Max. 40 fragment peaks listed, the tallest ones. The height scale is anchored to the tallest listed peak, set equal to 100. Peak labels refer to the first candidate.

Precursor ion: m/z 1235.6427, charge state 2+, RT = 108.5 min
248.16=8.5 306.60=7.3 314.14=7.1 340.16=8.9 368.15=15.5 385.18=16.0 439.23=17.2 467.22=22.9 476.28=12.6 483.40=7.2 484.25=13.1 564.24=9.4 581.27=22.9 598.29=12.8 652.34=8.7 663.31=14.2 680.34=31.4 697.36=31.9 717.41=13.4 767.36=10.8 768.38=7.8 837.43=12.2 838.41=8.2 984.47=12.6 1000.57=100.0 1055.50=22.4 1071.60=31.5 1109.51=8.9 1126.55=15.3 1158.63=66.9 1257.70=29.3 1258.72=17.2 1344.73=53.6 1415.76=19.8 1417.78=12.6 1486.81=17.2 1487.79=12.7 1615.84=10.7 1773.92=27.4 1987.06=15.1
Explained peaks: 248.16 = y2; 314.14 = b4; 368.15 = b5-NH3; 385.18 = b5; 467.22 = b6-NH3; 476.28 = y4; 484.25 = b6; 581.27 = b7-NH3; 598.29 = b7; 680.34 = b8-NH3; 697.36 = b8; 717.41 = y6; 767.36 = b9-NH3; 837.43 = b10-H2O; 838.41 = b10-NH3; 984.47 = b11; 1000.57 = y9; 1055.50 = b12; 1071.60 = y10; 1109.51 = b13-NH3; 1126.55 = b13; 1158.63 = y11; 1257.70 = y12; 1344.73 = y13; 1415.76 = y14; 1486.81 = y15; 1615.84 = y16; 1773.92 = y18; 1987.06 = y20
Putative peptide: AGNAAVNVSAEAASVSAPSVQIDLTK
How sure: 99%
Elemental formula: C104H176N30O39; Error: -0.1 ppm; Matched intensity: 84%; Observed mass: 2469.271 Da; Residues the ladder does not order: A1-A4, S9-A10, P18-V20, Q21-I22, D23-L24, T25-K26

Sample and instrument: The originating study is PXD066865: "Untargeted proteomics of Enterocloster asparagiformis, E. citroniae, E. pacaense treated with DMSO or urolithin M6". Conditions of this sample: material: cell lysate; treatment: vehicle (DMSO); time: 4 h. Protease for the digest: trypsin. Which instrument? Orbitrap Fusion.